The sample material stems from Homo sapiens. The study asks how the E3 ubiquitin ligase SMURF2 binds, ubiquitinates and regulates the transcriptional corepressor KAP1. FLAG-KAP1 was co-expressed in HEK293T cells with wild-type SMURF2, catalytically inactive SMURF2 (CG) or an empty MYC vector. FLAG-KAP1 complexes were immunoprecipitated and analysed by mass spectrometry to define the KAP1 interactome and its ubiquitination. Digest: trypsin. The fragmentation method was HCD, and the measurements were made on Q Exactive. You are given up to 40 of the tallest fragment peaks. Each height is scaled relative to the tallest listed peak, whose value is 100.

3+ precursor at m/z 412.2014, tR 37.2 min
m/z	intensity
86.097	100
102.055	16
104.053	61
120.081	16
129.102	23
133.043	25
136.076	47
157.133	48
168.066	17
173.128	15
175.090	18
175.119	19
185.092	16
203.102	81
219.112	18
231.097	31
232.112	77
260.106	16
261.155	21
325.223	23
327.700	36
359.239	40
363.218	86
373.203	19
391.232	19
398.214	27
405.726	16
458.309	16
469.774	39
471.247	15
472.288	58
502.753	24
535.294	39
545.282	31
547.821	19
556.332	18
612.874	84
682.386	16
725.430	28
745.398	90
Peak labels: Imm-L/I at 86.097, Imm-E at 102.055, Imm-F at 120.081, y1-18 at 129.102, Imm-C(cam) at 133.043, a2 at 203.102, b2 at 231.097, y3 at 261.155, y7^2+ at 373.203, y4 at 398.214, y9^2+ at 502.753, y5 at 545.282, y7 at 745.398
Peptide call: TEC[+57.0215]VSLFHGGK
Conf.: 0.99
Alternative assignments: -
Chemical formula: C53H83N15O17S; Mass error: +0.9 ppm; Matched intensity: 36%; Bond coverage: 5 of 10; Precursor neutral mass: 1233.582 Da